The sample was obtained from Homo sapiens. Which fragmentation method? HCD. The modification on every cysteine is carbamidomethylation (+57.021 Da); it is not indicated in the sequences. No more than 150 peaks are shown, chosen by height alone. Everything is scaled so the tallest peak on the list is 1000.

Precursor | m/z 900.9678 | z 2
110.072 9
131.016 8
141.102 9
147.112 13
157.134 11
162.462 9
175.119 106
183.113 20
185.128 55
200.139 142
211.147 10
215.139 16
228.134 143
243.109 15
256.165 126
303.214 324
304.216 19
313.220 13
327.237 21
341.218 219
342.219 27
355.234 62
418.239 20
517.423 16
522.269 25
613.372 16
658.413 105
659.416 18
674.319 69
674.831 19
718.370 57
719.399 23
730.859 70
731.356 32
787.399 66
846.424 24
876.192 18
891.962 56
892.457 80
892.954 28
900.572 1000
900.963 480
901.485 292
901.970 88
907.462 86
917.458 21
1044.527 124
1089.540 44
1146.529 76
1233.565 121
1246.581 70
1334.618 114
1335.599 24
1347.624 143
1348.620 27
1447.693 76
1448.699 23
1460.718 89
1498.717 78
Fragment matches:
| m/z | ion |
|---|---|
| 175.119 | y1 |
| 303.214 | y2 |
| 418.239 | y3 |
| 719.399 | y6 |
| 907.462 | y8 |
| 1044.527 | y9 |
| 1246.581 | y11 |
| 1347.624 | y12 |
| 674.319 | y12 2+ |
| 1460.718 | y13 |
| 730.859 | y13 2+ |
| 787.399 | y14 2+ |
| 228.134 | b2 |
| 341.218 | b3 |
| 1498.717 | b14 |
| 200.139 | a2 |
| 313.220 | a3 |
| 891.962 | precursor-H2O 2+ |
| 892.457 | precursor-NH3 2+ |
| 900.963 | precursor 2+ |
| 215.139 | internal IT |
| 110.072 | Imm-H |
| 304.216 | y2 isotope |
| 342.219 | b3 isotope |
| 731.356 | y13 2+ isotope |
| 892.954 | precursor-NH3 2+ isotope |
| 1348.620 | y12 isotope |
Proposed sequence: NLIITSDHGMTTVDKR (0.99)
Mods: none; Elemental formula: C75H129N23O26S; Calculated monoisotopic mass: 1799.9200 Da; Species: Homo sapiens; Order not fixed by the main ion series: N1-L2, S6-D7, G9-M10, T11-V13